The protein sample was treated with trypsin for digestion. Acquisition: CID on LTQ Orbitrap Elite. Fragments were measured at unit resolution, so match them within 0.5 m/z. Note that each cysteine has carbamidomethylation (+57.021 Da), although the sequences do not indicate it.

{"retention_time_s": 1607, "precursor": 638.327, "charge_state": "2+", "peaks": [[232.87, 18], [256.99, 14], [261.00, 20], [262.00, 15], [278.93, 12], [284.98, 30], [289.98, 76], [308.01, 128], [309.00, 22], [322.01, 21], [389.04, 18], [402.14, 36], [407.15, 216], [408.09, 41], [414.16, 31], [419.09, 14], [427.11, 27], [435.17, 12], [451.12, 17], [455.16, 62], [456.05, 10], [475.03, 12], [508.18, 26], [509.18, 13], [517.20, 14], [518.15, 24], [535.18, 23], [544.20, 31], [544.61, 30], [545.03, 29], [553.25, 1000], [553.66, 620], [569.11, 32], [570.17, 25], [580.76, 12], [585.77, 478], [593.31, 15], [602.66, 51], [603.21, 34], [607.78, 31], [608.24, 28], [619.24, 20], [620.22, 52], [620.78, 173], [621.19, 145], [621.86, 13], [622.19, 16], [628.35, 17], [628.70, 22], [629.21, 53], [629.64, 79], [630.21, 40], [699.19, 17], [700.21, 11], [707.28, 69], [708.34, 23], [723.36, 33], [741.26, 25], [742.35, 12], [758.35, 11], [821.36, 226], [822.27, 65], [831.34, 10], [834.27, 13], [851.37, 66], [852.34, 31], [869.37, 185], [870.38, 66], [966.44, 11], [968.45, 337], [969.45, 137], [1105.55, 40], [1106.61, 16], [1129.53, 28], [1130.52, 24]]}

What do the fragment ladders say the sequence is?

At charge 2+, a precursor m/z of 638.327 gives a neutral mass of 1274.639 Da.

From a start of water plus a proton (19.018), the y ions read from the C-terminal end:
y? 407.15: +388.13 = an open gap
y? 535.18: +128.03 = K/Q
y? 707.28: +172.10 = a gap (could be A + T, or D + G, in either order)
y? 821.36: +114.08 = N
y? 968.45: +147.09 = F
y? 1105.55: +137.10 = H
Step from the final y ion to the whole peptide (MH+): 170.10 = a gap (could be A + V, or G + L/I, in either order)

b series, N-terminal residue first, counted from a proton (1.007):
b? 308.01: +307.00 = a gap (could be C(+57.02) + F, or C(+57.02) + M(+15.99), in either order)
b? 455.16: +147.15 = F
b? 569.11: +113.95 = N
b? 741.26: +172.15 = a gap (could be A + T, or D + G, in either order)
b? 869.37: +128.11 = K/Q
b? 966.44: +97.07 = P
b? 1129.53: +163.09 = Y
Last b ion to whole peptide (MH+, less water): 128.11 = K/Q

These steps get as far as <gap 170.10>HFN<gap 172.15>(K/Q)PY(K/Q), leaving the gaps open.

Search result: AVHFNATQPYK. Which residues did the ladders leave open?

Gap 170.10 -> AV (170.106)
Gap 172.15 -> AT (172.085)
The whole peptide comes to 1274.641 Da, against 1274.639 measured.

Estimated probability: 99%
Labelled peaks: 553.25 [y9 2+], 968.45 [y8], 821.36 [y7], 407.15 [y3], 869.37 [b8], 969.45 [y8 iso1], 308.01 [b3], 707.28 [y6], 851.37 [b8-H2O], 870.38 [b8 iso1], 822.27 [y7 iso1], 455.16 [b4], 408.09 [y3 iso1], 1105.55 [y9], 723.36 [b7-H2O], 569.11 [b5], 1129.53 [b10], 427.11 [a4], 741.26 [b7], 1130.52 [b10 iso1], 518.15 [y4-NH3], 535.18 [y4], 708.34 [y6 iso1], 1106.61 [y9 iso1], 742.35 [b7 iso1], 966.44 [b9], 456.05 [b4 iso1]